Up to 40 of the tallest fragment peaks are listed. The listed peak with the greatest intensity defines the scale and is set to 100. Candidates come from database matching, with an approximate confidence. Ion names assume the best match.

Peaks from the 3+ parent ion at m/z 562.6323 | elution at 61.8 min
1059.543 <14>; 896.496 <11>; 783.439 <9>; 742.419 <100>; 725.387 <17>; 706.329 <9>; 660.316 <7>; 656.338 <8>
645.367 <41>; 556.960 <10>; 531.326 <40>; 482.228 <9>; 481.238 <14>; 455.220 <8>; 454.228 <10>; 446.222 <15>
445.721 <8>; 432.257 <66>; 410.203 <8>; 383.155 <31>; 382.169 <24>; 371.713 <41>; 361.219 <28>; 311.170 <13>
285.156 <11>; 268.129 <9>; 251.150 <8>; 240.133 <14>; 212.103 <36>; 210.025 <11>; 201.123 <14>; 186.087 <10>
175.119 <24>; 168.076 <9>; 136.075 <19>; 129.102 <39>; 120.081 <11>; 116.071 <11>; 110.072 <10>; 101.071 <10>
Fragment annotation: {"175.12": "y1 +R", "361.22": "y3 +SV", "432.26": "y4 +A", "531.33": "y5 +V", "645.37": "y6 +N", "742.42": "y7 +P", "371.71": "y7++", "1059.54": "y10 +DTT", "186.09": "b2 +QG", "285.16": "b3 +V", "725.39": "y7-NH3", "168.08": "b2-H2O", "268.13": "b3-NH3", "382.17": "b4-H2O", "383.16": "b4-NH3", "481.24": "b5-H2O", "482.23": "b5-NH3", "101.07": "a1", "556.96": "parent-NH3+++", "212.10": "internal PN", "311.17": "internal PNV", "446.22": "internal KDTT"}
Peptide call: QGVDVKDTTPNVASVR
Reliability: 0.99
Molecular formula: C70H120N22O26; Calculated mass: 1684.8744 Da; Backbone bonds with an ion: 9 of 15; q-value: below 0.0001

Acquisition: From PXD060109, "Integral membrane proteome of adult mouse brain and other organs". Taxonomy: Mus musculus. The sample: genotype: wild type; material: lung; extract: integral membrane fraction (carbonate-extracted); time: adult. Digestion protease: trypsin.